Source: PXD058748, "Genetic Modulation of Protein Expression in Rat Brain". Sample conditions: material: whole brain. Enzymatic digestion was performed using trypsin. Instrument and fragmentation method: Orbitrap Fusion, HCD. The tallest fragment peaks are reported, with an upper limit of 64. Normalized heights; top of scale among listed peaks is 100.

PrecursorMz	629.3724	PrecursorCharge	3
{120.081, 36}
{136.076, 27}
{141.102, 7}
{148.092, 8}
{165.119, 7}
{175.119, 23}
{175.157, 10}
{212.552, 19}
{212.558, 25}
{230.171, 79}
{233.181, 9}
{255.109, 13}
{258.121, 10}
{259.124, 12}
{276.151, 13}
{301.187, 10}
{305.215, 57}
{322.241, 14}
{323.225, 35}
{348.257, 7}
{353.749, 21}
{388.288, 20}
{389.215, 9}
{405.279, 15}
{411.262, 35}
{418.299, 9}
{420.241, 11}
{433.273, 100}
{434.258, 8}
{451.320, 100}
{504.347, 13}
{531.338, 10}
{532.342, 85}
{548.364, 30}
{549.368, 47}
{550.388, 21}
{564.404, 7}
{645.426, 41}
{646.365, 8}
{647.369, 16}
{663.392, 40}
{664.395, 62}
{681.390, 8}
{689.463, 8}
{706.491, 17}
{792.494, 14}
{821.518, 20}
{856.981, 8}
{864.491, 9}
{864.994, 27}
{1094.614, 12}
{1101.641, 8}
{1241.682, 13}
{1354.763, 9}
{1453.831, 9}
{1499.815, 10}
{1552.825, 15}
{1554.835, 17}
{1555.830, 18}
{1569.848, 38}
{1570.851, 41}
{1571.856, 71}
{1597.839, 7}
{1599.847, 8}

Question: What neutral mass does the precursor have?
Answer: Neutral mass = 3 × (m/z − 1.00728) = 1885.095 Da.

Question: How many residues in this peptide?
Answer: 11 residues.

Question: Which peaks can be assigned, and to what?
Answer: 451.320 = y1, 550.388 = y2, 706.491 = y3, 353.749 = y3++, 821.518 = y4, 411.262 = y4++, 1094.614 = y7, 1241.682 = y8, 1354.763 = y9, 1453.831 = y10, 433.273 = b1, 532.342 = b2, 645.426 = b3, 792.494 = b4, 689.463 = y3-NH3, 405.279 = a1, 504.347 = a2, 120.081 = Imm-F, 305.215 = whole tag

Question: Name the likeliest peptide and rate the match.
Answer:
1. [+304.2071]-QVLFSADDRVK[+304.2071] (prob. 0.99)

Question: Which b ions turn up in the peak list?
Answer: b1, b2, b3 and b4.